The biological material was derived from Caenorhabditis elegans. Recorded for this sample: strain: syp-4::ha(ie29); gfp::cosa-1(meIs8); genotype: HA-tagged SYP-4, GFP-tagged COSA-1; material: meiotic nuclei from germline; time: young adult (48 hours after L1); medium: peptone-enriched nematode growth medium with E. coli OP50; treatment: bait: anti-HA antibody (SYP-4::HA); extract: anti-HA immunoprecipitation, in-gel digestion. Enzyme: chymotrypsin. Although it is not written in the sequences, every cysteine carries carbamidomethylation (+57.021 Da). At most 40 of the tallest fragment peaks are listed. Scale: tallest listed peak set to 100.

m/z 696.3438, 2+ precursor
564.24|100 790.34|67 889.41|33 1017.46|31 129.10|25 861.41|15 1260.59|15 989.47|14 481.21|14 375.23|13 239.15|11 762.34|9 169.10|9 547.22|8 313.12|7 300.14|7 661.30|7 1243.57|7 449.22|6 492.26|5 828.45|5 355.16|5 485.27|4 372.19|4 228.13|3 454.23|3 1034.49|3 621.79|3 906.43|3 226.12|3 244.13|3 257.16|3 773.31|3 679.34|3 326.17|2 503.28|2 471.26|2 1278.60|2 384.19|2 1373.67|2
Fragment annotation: y3 (375.23); y4 (503.28); y7 (828.45); b3 (449.22); b4 (564.24); b5 (661.30); b6 (790.34); b7 (889.41); b8 (1017.46); b10 (1260.59); y4-18 (485.27); b4-17 (547.22); b6-17 (773.31); b10-17 (1243.57); b10-18(2+) (621.79); a6 (762.34); a7 (861.41); a8 (989.47); internal-VQ (228.13); internal-KD (244.13); internal-QK (257.16); internal-PEV (326.17); internal-QKD (372.19); internal-PEVQ (454.23); internal-VQKD (471.26)
Leading candidate: RYEDPEVQKDL
Certainty: near certain, 99%
PTMs: none
Calculated mass: 1390.6729 Da
Precursor error: +0.1 ppm
Explained intensity: 78%
Cleavages seen: 7 of 10
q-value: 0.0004
From protein: Heat shock protein hsp-6 (hsp-6, P11141)
Residues: 105-115
Species: Caenorhabditis elegans
Cleavage: one end was not made by the enzyme
Residues the ladder does not order: R1-E3, K9-D10